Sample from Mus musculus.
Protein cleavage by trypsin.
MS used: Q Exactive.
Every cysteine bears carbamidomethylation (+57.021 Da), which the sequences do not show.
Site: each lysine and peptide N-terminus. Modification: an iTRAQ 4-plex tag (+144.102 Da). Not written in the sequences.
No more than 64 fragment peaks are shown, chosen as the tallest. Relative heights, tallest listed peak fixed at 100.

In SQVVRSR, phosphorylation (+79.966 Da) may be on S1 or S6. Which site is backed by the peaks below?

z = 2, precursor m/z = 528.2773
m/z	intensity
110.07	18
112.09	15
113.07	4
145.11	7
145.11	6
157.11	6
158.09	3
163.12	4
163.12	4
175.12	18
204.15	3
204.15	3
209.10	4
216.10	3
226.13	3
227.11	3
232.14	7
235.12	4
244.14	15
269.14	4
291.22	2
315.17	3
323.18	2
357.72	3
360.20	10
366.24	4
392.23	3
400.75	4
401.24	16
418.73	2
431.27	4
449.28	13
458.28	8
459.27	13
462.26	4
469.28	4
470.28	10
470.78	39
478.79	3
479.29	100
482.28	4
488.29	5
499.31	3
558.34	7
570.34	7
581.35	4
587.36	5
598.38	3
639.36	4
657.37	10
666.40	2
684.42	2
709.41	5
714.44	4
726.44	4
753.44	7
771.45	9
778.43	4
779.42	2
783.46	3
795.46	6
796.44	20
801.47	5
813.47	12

The ion evidence from b_2 at 360.20, b_3 at 459.27 and b_4 at 558.34 matches a modified S6 and not a modification on S1. S6 is the modified position, so the peptide reads SQVVRS(+79.97)R.

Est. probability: 99%
Matched peaks: 112.09 R-NH3 immonium, 145.11 tag ion, 157.11 y_1-H2O, 158.09 y_1-NH3, 175.12 y_1, 204.15 a_1, 232.14 b_1, 244.14 y_2-H3PO4, 357.72 b_5 2+, 360.20 b_2, 392.23 b_6-H3PO4 2+, 431.27 a_3, 459.27 b_3, 479.29 prec-H3PO4 2+, 499.31 y_4-H3PO4, 558.34 b_4, 598.38 y_5-H3PO4, 714.44 b_5, 726.44 y_6-H3PO4, 783.46 b_6-H3PO4